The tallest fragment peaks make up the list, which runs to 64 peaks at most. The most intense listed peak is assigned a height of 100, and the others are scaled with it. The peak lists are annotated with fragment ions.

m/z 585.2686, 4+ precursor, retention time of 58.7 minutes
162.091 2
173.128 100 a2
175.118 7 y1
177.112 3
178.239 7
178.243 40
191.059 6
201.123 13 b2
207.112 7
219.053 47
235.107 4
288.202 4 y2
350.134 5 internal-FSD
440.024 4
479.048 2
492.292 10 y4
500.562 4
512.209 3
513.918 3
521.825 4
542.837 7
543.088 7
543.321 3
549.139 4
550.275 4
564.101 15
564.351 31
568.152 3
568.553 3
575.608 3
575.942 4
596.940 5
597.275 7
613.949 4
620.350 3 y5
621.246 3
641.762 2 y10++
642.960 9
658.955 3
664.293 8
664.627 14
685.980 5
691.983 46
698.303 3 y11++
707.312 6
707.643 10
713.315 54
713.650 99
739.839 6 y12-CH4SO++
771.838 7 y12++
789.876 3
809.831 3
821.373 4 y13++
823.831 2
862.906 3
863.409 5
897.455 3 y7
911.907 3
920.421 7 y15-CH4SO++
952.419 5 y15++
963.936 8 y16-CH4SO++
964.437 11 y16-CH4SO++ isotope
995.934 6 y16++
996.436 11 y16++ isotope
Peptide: SIFSDFVFLEAM[Oxidation]YNQGFIR, carrying a calcium ion in place of two protons (+37.947 Da) at an undetermined site
Confidence: medium, 75%
Lower-ranked matches: something else - very low, 25%
Measured neutral mass: 2337.045 Da

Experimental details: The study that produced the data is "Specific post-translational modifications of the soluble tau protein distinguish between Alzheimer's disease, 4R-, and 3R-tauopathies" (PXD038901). Origin (species): Homo sapiens. Recorded for this sample: material: post mortem brain cortex. Proteins were digested with trypsin. The instrument was Orbitrap Fusion Lumos, and the fragmentation method was HCD.